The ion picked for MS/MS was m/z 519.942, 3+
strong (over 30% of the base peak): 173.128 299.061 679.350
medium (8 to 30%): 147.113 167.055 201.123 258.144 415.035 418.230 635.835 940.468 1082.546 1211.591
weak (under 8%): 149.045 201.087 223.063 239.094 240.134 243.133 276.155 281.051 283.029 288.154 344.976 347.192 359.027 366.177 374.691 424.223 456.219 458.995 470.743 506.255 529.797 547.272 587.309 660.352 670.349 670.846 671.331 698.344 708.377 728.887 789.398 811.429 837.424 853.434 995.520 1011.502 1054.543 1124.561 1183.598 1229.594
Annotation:
* 147.113 = y1 +K
* 276.155 = y2 +Q(+0.98)
* 347.192 = y3 +A
* 418.230 = y4 +A
* 547.272 = y5 +E
* 660.352 = y6 +L
* 789.398 = y7 +E
* 529.797 = y9++ +RL
* 587.309 = y10++ +D
* 635.835 = y11++ +P
* 424.223 = y11+++
* 679.350 = y12++ +S
* 728.887 = y13++ +V
* 201.123 = b2 +TV
* 288.154 = b3 +S
* 258.144 = y2-H2O
* 670.349 = y12-H2O++
* 173.128 = a2
* 201.087 = int. EA
* 243.133 = int. LE
* 456.219 = int. SPDR
* 670.846 = y12-H2O++ M+1
Possible identities:
1. TVSPDRLELEAAQ(+0.98)K | 99%
Modifications: deamidation on Q13
Theoretical neutral mass: 1556.8046 Da
Cleavages seen: 12 of 13
Source protein: Importin subunit beta-1 (KPNB1, Q14974)
Protein's organism: Homo sapiens
Observed mass: 1556.804 Da

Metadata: Sample species: Homo sapiens. Recorded for this sample: strain: U2OS; material: whole cell lysate; method: SILAC (light vs heavy arginine), Q Exactive Top10 DDA. Digest: trypsin. Frag. method: HCD.